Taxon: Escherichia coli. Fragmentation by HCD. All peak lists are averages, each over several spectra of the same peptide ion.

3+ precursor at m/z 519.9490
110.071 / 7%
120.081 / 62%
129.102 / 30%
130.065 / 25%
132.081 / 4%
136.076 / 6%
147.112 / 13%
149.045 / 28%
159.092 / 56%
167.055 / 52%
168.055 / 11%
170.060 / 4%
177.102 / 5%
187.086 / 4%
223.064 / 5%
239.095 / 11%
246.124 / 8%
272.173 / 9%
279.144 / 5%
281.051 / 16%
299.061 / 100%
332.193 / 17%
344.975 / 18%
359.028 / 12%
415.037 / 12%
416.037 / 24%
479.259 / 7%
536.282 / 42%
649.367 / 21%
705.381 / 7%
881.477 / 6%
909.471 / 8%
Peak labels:
y1 +K: 147.112
y3 +GQ: 332.193
y4 +F: 479.259
y5 +G: 536.282
y6 +L: 649.367
b7: 909.471
y1-H2O: 129.102
b6-H2O: 705.381
a7: 881.477
immonium F: 120.081
immonium W: 159.092
Assignment: KRGFFSWLGFGQK, strong, 90%
Mods: none; Monoisotopic mass: 1556.8252 Da; Backbone bonds with an ion: 5 of 12; Organism: Escherichia coli; Order not fixed by the main ion series: K1-W7, G11-Q12